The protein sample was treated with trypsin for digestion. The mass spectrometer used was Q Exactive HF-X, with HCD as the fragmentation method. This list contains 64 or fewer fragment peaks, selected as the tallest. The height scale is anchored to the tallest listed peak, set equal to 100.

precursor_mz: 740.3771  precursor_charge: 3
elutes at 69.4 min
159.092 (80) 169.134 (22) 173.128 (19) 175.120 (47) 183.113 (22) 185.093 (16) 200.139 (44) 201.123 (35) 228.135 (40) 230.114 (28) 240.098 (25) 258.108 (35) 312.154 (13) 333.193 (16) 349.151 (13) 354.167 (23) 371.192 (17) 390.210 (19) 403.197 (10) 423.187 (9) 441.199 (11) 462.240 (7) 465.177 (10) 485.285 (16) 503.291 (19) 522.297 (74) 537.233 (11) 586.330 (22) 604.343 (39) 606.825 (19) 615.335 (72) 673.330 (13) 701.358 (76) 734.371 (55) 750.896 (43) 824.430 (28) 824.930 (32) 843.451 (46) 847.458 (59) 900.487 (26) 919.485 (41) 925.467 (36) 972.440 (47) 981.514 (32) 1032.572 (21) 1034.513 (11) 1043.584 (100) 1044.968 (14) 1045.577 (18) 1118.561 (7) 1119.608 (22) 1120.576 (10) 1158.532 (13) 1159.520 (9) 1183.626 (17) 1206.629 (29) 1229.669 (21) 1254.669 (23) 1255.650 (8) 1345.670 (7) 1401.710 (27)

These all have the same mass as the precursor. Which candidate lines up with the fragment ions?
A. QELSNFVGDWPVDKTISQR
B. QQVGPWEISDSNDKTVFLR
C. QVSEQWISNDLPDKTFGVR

It is A, QELSNFVGDWPVDKTISQR. Tally of matched b and y ions: 16 for A, 1 for B and 5 for C.

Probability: 0.99
Annotated peaks: 175.120: y1; 390.210: y3; 503.291: y4; 604.343: y5; 847.458: y7; 1043.584: y9; 522.297: y9(2+); 1229.669: y10; 615.335: y10(2+); 1401.710: y12; 701.358: y12(2+); 750.896: y13(2+); 824.430: y14(2+); 981.514: y17(2+); 258.108: b2; 371.192: b3; 485.285: y4-H2O; 586.330: y5-H2O; 606.825: y10-NH3(2+); 240.098: b2-H2O; 354.167: b3-NH3; 441.199: b4-NH3; 972.440: b9-H2O; 1158.532: b10-H2O; 1159.520: b10-NH3; 230.114: a2; 734.371: prec-H2O(3+); 173.128: int(LS-CO); 183.113: int(LS-H2O); 201.123: int(LS); 312.154: int(PVD); 349.151: int(SNF); 159.092: W immonium; 824.930: y14(2+)+i